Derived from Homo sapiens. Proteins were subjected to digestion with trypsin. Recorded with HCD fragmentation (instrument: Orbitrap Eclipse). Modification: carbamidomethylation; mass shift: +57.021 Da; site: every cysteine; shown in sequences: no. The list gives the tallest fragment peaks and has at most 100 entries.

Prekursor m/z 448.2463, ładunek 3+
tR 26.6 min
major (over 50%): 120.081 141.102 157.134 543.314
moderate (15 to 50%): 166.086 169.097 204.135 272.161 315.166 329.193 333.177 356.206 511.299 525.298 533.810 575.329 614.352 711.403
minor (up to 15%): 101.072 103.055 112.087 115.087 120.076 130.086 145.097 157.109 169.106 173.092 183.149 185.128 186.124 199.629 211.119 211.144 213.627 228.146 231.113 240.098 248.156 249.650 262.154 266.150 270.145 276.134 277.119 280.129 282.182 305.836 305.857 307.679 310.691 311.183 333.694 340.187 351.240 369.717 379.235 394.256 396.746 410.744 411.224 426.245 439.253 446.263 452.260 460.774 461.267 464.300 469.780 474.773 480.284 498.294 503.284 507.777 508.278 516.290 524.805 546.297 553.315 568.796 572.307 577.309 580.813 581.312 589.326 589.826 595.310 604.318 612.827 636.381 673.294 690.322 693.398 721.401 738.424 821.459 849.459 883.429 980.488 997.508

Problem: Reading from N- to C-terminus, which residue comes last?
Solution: F, that is, phenylalanine.

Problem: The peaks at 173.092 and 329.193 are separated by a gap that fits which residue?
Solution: They sit 156.101 apart, and that matches arginine (R) (residue mass 156.101).

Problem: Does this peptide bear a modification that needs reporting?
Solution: None.

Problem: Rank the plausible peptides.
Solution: {"TARPPLREQQF": 0.99}

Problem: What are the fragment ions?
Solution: 101.07 -> immonium Q; 112.09 -> immonium R-NH3; 120.08 -> immonium F; 145.10 -> a2; 166.09 -> y1; 173.09 -> b2; 213.63 -> b4(2+); 262.15 -> b5(2+); 276.13 -> y2-H2O; 277.12 -> y2-NH3; 311.18 -> b3-H2O; 329.19 -> b3; 396.75 -> b7(2+); 426.25 -> b4; 452.26 -> b8-H2O(2+); 461.27 -> b8(2+); 464.30 -> int RPPL; 507.78 -> y8(2+); 516.29 -> b9-H2O(2+); 525.30 -> b9(2+); 577.31 -> y9-NH3(2+); 580.81 -> b10-NH3(2+); 589.33 -> b10(2+); 589.83 -> b10(2+)+i; 612.83 -> y10-NH3(2+); 636.38 -> b6; 690.32 -> y5-NH3; 721.40 -> int PPLREQ; 997.51 -> y8-NH3